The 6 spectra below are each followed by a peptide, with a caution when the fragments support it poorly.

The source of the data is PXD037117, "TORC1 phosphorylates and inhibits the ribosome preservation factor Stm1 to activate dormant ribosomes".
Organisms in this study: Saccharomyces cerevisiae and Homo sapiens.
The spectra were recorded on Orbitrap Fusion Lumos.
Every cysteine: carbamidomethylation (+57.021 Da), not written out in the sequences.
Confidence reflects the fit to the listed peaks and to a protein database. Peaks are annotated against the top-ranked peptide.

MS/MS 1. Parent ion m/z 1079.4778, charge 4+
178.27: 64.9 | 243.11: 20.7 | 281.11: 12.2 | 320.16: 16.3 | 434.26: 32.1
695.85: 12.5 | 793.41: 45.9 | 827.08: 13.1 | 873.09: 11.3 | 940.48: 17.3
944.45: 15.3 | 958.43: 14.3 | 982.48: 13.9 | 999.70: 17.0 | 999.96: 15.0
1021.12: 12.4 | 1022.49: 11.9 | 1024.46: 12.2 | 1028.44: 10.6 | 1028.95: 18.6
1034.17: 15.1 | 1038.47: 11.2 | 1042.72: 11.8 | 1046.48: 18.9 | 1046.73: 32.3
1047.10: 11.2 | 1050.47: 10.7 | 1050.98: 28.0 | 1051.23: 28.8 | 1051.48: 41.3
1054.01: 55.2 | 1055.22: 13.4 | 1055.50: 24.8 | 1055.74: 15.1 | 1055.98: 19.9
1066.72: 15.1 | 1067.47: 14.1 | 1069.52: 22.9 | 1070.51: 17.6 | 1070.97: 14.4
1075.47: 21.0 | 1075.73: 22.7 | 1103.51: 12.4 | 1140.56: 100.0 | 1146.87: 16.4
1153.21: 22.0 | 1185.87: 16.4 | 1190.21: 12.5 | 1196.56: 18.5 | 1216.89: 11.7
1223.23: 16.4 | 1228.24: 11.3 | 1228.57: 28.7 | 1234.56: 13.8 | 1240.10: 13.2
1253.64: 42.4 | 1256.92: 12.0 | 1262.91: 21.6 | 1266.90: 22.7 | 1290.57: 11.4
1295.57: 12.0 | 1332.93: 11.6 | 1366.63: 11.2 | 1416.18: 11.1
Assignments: no assignments
Best match: unidentified

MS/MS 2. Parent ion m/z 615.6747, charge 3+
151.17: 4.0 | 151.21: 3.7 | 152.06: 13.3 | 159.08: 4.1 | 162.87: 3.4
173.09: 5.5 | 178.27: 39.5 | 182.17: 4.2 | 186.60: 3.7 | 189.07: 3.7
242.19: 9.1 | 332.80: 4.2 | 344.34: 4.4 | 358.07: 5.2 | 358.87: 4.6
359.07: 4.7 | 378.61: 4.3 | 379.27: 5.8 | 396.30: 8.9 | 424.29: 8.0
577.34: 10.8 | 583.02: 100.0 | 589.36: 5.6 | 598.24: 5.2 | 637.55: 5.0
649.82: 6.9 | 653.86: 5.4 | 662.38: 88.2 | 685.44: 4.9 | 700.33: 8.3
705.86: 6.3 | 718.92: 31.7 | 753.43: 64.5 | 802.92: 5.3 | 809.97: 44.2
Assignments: no assignments
Best match: no reliable match

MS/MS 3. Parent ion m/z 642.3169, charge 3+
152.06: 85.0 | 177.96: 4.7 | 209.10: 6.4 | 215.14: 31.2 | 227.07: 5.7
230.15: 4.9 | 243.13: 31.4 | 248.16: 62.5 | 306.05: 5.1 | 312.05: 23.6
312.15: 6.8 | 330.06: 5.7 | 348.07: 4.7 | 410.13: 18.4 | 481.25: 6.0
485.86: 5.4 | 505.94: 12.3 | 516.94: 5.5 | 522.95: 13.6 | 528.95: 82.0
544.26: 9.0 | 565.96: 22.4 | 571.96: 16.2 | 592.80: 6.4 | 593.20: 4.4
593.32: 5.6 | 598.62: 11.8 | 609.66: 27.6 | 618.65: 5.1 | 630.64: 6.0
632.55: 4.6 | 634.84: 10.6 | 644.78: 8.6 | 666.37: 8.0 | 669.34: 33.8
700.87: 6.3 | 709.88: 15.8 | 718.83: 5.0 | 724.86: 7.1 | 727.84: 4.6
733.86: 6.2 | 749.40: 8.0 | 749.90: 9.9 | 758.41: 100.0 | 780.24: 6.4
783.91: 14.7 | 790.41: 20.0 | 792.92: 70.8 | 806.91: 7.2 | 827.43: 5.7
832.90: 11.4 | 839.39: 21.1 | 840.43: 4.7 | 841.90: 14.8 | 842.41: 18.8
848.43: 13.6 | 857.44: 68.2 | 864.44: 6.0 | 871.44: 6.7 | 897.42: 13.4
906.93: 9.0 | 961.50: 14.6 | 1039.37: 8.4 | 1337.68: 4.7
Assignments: 248.16 [y2]; 864.44 [y8]; 961.50 [y9]; 481.25 [y9++]; 666.37 [y12++]; 709.88 [y13++]; 758.41 [y14++]; 505.94 [y14+++]; 841.90 [y15++]; 243.13 [b2]; 410.13 [b3]; 839.39 [b15++]; 230.15 [y2-H2O]; 700.87 [y13-H2O++]; 749.40 [y14-H2O++]; 749.90 [y14-NH3++]; 792.92 [y15-H3PO4++]; 832.90 [y15-H2O++]; 857.44 [y16-H3PO4++]; 897.42 [y16-H2O++]; 312.15 [b3-H3PO4]; 790.41 [b15-H3PO4++]; 215.14 [a2]; 609.66 [prec-H3PO4+++]; 842.41 [y15++ M+1]
Best match: IES(ph)PSTRLPSSAKQDTK
Confidence: confident, 98%

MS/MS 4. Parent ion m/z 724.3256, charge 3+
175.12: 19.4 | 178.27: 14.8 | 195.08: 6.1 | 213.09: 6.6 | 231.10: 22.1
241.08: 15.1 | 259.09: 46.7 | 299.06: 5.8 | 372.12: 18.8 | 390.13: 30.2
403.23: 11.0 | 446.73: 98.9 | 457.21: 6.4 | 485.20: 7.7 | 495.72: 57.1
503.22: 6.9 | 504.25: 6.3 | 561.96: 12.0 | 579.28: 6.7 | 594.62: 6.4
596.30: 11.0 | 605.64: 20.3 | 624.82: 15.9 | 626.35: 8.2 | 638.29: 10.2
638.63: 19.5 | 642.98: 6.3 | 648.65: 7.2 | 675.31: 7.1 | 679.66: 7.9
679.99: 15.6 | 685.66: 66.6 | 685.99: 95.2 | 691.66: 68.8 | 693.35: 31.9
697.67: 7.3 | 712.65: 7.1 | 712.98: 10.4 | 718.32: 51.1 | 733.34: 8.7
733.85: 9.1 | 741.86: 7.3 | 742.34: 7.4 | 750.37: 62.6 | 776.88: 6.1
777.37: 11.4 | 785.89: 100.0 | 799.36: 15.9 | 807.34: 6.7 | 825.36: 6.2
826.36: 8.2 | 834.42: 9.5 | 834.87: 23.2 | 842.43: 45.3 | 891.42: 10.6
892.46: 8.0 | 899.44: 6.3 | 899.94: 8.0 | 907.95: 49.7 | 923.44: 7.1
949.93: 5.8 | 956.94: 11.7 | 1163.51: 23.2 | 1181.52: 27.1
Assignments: 175.12 [y1]; 403.23 [y3]; 495.72 [y7++]; 742.34 [y11++]; 799.36 [y12++]; 834.87 [y13++]; 891.42 [y14++]; 594.62 [y14+++]; 956.94 [y15++]; 638.29 [y15+++]; 259.09 [b2]; 390.13 [b3]; 503.22 [b4]; 825.36 [b7]; 1181.52 [b10]; 892.46 [y7-H3PO4]; 446.73 [y7-H3PO4++]; 504.25 [y8-H3PO4++]; 624.82 [y10-H3PO4++]; 693.35 [y11-H3PO4++]; 750.37 [y12-H3PO4++]; 785.89 [y13-H3PO4++]; 826.36 [y13-NH3++]; 842.43 [y14-H3PO4++]; 907.95 [y15-H3PO4++]; 241.08 [b2-H2O]; 372.12 [b3-H2O]; 485.20 [b4-H2O]; 807.34 [b7-H2O]; 1163.51 [b10-H2O]; 949.93 [b16-H3PO4++]; 231.10 [a2]; 691.66 [prec-H3PO4+++]; 718.32 [prec-H2O+++]; 638.63 [y15+++ M+1]
Best match: EEMLANHQLDTRYS(ph)VER
Confidence: tentative, 55%
Close rivals: EEMLANHQLDT(ph)RYSVER - tentative, 45%

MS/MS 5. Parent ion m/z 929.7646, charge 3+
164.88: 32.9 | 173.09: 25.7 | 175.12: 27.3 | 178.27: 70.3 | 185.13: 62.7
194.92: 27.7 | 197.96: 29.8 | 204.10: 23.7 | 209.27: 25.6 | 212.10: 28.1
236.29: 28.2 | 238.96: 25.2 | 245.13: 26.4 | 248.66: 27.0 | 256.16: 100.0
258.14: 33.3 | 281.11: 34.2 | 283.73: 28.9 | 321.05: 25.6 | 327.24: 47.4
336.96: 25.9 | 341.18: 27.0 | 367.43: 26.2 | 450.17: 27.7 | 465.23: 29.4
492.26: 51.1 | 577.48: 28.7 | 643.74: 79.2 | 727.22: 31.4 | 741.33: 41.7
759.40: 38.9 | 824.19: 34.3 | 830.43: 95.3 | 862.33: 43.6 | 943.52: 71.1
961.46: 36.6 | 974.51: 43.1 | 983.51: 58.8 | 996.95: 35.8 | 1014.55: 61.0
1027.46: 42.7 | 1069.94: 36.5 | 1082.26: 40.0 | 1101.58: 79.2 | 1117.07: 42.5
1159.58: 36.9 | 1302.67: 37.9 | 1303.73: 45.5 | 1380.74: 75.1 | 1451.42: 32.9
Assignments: no assignments
Best match: unidentified

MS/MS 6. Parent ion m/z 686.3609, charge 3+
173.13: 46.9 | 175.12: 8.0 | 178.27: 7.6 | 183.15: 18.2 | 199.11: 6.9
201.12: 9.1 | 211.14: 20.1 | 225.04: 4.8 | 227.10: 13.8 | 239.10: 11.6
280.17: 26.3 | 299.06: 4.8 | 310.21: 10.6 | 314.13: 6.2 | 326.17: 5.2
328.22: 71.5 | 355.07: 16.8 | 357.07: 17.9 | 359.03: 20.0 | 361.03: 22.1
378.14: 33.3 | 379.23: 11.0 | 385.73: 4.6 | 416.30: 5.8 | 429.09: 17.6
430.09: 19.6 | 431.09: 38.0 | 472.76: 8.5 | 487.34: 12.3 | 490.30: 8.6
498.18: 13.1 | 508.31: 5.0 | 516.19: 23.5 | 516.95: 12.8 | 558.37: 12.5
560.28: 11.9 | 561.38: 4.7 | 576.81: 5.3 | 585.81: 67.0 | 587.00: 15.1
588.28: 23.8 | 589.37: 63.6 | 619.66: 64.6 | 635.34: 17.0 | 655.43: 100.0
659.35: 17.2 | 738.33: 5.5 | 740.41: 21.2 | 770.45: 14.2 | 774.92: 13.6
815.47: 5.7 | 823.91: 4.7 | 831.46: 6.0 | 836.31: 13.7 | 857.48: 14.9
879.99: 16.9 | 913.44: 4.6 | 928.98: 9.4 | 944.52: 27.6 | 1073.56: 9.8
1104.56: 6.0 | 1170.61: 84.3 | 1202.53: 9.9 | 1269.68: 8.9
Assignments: 175.12 [y1]; 416.30 [y3]; 487.34 [y4]; 558.37 [y5]; 655.43 [y6]; 328.22 [y6++]; 770.45 [y7]; 385.73 [y7++]; 857.48 [y8]; 944.52 [y9]; 472.76 [y9++]; 1073.56 [y10]; 1170.61 [y11]; 585.81 [y11++]; 1269.68 [y12]; 635.34 [y12++]; 740.41 [y14++]; 823.91 [y15++]; 928.98 [y17++]; 619.66 [y17+++]; 201.12 [b2]; 576.81 [y11-H2O++]; 774.92 [y15-H3PO4++]; 831.46 [y16-H3PO4++]; 879.99 [y17-H3PO4++]; 280.17 [b3-H2O]; 173.13 [a2]; 183.15 [internal IP-CO]; 199.11 [internal PE-CO]; 211.14 [internal IP]; 227.10 [internal PE]; 310.21 [internal PIV]; 314.13 [internal PES]; 326.17 [internal VPE]; 378.14 [internal PLS(ph)]; 516.19 [internal PESSD]; 588.28 [internal PLS(ph)PI]
Best match: SIPLS(ph)PIVPESSDPAALKR
Confidence: confident, 99%